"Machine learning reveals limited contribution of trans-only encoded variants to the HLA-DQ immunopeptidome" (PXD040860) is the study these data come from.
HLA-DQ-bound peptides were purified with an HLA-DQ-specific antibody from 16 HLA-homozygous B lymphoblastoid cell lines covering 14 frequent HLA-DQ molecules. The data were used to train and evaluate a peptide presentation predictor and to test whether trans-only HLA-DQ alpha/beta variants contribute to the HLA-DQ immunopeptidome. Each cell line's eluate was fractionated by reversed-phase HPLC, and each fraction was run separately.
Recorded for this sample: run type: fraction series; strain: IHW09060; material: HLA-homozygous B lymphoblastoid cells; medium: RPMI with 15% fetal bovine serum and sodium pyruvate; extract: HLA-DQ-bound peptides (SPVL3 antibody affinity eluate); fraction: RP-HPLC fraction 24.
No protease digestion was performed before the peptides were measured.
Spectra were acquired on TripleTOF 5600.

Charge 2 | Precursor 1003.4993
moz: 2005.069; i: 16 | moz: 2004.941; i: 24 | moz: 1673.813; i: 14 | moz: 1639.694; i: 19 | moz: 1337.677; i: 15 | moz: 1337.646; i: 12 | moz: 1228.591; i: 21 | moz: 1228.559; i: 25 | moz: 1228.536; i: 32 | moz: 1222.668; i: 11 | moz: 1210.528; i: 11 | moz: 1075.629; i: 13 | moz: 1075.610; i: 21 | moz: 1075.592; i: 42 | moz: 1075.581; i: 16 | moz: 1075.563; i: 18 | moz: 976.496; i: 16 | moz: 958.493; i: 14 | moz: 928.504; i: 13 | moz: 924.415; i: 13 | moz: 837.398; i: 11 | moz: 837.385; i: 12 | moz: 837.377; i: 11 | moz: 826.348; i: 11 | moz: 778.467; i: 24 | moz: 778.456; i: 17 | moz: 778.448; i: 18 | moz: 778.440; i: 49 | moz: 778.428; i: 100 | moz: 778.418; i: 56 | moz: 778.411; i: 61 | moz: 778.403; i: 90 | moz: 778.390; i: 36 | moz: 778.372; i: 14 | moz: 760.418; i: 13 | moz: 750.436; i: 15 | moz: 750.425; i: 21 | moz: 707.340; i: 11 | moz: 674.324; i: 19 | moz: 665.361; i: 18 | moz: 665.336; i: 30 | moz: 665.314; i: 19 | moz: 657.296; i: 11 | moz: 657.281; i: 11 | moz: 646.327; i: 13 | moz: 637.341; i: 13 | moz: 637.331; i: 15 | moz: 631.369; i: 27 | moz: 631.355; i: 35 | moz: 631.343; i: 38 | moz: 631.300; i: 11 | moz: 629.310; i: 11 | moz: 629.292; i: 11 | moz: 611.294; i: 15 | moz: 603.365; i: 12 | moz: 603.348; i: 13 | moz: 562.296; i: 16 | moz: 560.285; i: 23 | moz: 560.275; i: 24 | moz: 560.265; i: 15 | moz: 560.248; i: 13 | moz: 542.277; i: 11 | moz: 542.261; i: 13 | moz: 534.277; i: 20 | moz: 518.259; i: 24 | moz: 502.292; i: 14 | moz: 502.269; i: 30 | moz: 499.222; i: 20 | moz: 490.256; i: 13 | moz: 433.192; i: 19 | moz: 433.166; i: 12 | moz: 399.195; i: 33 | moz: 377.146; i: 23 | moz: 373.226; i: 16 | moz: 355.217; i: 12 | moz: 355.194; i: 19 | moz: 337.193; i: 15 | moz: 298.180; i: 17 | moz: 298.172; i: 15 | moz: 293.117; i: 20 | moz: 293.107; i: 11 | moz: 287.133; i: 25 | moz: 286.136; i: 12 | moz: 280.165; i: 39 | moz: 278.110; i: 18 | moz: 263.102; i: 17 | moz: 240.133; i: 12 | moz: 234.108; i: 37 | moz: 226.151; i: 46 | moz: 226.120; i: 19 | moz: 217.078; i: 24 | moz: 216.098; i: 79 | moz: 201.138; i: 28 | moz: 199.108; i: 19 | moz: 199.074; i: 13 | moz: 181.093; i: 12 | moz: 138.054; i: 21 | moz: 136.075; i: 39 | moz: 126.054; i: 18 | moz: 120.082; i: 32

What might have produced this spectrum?
FPKEYIPTVFDNYSAQS - almost certain

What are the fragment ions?
120.082 immonium F; 136.075 immonium Y; 216.098 y2-H2O+; 217.078 y2-NH3+; 234.108 y2+; 280.165 internal PTV-H2O; 287.133 y3-H2O+; 298.180 internal PTV; 337.193 internal PKE-H2O; 355.194 internal PKE; 355.217 b3-H2O+; 373.226 b3+; 377.146 internal FDN; 502.269 b4+; 518.259 internal PKEY; 560.275 internal PTVFD; 631.343 internal PKEYI; 637.341 a5+; 665.336 b5+; 674.324 internal PTVFDN; 750.425 a6+; 760.418 b6-H2O+; 778.411 b6+; 958.493 b8-H2O+; 976.496 b8+; 1075.581 b9+; 1210.528 y11-H2O+; 1222.668 b10+; 1228.559 y11+; 1337.677 b11+

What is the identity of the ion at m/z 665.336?
At m/z 665.336 the ion is b5+, which denotes the first 5 residues (FPKEY), charge 1+.

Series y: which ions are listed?
y2 and y11.

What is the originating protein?
Rho-related GTP-binding protein RhoG (RHOG, P84095), residues 28 to 44.

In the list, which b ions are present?
b3, b4, b5, b6, b8, b9, b10 and b11.